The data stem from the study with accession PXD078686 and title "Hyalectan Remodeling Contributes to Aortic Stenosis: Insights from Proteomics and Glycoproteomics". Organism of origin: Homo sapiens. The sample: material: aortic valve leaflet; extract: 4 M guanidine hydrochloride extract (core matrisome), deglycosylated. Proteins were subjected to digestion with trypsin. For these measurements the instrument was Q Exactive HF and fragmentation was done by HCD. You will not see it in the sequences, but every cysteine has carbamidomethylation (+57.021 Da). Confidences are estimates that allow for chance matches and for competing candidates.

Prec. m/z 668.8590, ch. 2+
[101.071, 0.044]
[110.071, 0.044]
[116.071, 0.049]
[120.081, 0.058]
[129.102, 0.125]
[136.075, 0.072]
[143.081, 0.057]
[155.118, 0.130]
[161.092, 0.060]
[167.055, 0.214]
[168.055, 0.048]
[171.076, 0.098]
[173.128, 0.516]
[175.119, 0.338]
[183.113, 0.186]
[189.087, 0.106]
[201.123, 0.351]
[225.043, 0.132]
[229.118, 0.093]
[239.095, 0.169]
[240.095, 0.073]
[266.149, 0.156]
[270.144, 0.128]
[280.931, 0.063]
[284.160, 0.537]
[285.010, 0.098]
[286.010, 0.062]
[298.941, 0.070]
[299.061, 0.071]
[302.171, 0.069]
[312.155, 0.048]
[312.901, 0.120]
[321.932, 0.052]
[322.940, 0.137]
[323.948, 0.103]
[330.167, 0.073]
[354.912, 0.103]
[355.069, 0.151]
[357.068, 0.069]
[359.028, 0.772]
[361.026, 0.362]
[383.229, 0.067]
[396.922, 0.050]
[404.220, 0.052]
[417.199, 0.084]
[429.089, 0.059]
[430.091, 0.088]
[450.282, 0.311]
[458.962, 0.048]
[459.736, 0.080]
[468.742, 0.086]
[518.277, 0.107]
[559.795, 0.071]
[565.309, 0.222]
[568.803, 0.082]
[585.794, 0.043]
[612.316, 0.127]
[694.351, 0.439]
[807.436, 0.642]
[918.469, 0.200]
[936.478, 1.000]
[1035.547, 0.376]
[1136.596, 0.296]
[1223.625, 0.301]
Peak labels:
175.119: y(1)
450.282: y(3)
565.309: y(4)
694.351: y(5)
807.436: y(6)
404.220: y(6)++
936.478: y(7)
468.742: y(7)++
1035.547: y(8)
518.277: y(8)++
1136.596: y(9)
568.803: y(9)++
1223.625: y(10)
612.316: y(10)++
201.123: b(2)
302.171: b(3)
918.469: y(7)-H2O
459.736: y(7)-H2O++
559.795: y(9)-H2O++
183.113: b(2)-H2O
284.160: b(3)-H2O
383.229: b(4)-H2O
173.128: a(2)
161.092: int. ST-CO
171.076: int. ST-H2O
189.087: int. ST
229.118: int. VE
312.155: int. TVE-H2O
330.167: int. TVE
417.199: int. STVE
120.081: immonium F
Likeliest peptide: ISTVELEDFKR [secure, 99%]
Mods: none | Error: +0.0 ppm | Intensity explained: 64% | Organism: Homo sapiens | Neutral mass: 1335.703 Da | Stretches of unproven order: F9-K10